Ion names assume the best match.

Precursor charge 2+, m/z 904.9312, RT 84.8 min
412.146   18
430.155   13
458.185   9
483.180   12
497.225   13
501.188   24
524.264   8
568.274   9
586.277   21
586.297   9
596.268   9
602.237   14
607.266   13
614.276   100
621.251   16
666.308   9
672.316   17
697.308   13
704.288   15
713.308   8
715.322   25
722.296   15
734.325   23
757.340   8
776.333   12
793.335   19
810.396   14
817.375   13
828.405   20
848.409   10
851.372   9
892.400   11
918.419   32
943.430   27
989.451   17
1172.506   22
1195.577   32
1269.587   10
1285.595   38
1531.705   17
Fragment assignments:
- 524.264: y5
- 1195.577: y12
- 430.155: b5
- 501.188: b6 +A
- 614.276: b7 +I
- 715.322: b8 +T
- 828.405: b9 +L
- 943.430: b10 +D
- 1172.506: b13 +GGD
- 1285.595: b14 +I
- 848.409: y9-H2O
- 412.146: b5-H2O
- 483.180: b6-H2O
- 596.268: b7-H2O
- 697.308: b8-H2O
- 810.396: b9-H2O
- 1531.705: b16-H2O
- 586.277: a7
Assignment: GGEADAITLDGGDIYTAGL, 90%
Formula: C77H121N19O31 | Monoisotopic mass: 1807.8476 Da | Intensity explained: 58% | Bonds covered: 8 of 18 | Observed mass: 1807.848 Da | Residues whose order the peaks leave open: G1-D5, G11-D13, Y15-L19

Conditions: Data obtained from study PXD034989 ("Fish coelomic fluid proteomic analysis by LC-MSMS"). The enzyme used for digestion was trypsin. Source instrument: timsTOF Pro.